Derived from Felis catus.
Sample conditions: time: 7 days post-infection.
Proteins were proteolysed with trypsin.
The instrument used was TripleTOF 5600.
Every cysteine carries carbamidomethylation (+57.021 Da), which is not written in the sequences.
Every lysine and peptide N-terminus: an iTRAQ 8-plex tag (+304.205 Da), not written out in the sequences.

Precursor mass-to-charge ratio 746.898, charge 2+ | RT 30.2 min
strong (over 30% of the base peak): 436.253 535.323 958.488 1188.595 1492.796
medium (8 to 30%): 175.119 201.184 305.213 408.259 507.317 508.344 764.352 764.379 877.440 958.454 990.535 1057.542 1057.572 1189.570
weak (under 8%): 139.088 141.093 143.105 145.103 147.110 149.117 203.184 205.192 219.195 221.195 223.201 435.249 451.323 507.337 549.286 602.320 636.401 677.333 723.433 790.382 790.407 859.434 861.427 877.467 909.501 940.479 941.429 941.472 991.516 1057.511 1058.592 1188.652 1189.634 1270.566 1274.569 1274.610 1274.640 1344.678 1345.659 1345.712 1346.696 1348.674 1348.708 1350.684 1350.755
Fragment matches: y1 175.119; intact tag 305.213; a1 408.259; b1 436.253; a2 507.317; b2 535.323; y6 602.320; y8 790.382; y9 861.427; y10-H2O 940.479; y10 958.488; y11 1057.542; b10 1189.634; prec 1492.796
Sequence: MVPAGMGAGLER (0.99)
Calculated monoisotopic mass: 1491.7845 Da
Intensity explained: 52%
From protein: RRM domain-containing protein (HNRNPM, A0ABI7ZIK1)
Position in protein: 583-594
Protein's organism: Felis catus